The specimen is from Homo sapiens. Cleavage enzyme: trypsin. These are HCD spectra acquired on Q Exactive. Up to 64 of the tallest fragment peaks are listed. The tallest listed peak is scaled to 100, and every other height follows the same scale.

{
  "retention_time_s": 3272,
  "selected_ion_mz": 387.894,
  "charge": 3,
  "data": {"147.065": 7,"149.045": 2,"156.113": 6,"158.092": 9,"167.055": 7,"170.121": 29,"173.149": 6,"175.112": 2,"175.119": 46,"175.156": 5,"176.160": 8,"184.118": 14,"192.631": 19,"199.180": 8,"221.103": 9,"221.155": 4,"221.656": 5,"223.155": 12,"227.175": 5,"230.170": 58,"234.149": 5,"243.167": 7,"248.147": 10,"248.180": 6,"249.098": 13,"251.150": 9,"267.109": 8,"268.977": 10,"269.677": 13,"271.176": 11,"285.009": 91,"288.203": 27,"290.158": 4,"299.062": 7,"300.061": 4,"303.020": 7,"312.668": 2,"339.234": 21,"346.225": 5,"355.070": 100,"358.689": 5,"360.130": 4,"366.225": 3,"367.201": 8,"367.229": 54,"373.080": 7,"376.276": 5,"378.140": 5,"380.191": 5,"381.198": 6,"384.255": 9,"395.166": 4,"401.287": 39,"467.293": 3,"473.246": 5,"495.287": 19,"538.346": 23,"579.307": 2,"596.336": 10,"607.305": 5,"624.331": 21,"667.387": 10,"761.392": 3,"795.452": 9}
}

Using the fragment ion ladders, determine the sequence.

Given a precursor m/z of 387.894 and a charge of 3+, the neutral mass equals 1160.660 Da.

y series, read from the C-terminus, beginning at water plus a proton (19.018):
y1 175.119: +156.101 = R
y2 288.203: +113.084 = L/I
y3 401.287: +113.084 = L/I
y4 538.346: +137.059 = H
y5 667.387: +129.041 = E
y6 795.452: +128.065 = Q
Interval from the last y ion to the full peptide (MH+): 366.22 = H with the terminal +229.16

b ladder as read from the N-terminus, with a proton (1.007) as the base:
b1 367.229: +366.222 = H with the terminal +229.16
b2 495.287: +128.058 = Q
b3 624.331: +129.044 = E
b4 761.392: +137.061 = H
Last b ion to whole peptide (MH+, less water): 382.26 = a gap that this step does not resolve

[TMT6plex]-HQEHILR matches; calculated mass 1160.662 Da. Note that the steps do not separate L from I.

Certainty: very strong
Identified fragments:
y1	175.119
y2	288.203
y3	401.287
y4	538.346
y4²⁺	269.677
y5	667.387
y6	795.452
b1	367.229
b1²⁺	184.118
b2	495.287
b2²⁺	248.147
b3	624.331
b3²⁺	312.668
b4	761.392
b4²⁺	381.198
y1-NH3	158.092
y2-NH3	271.176
y3-NH3²⁺	192.631
b3-NH3	607.305
a1	339.234
a2	467.293
a3	596.336
internal IL-CO	199.180
internal HI-CO	223.155
internal IL	227.175
internal EH-H2O	249.098
internal HI	251.150
internal EH	267.109
internal EHI	380.191
internal QEH	395.166
whole tag	230.170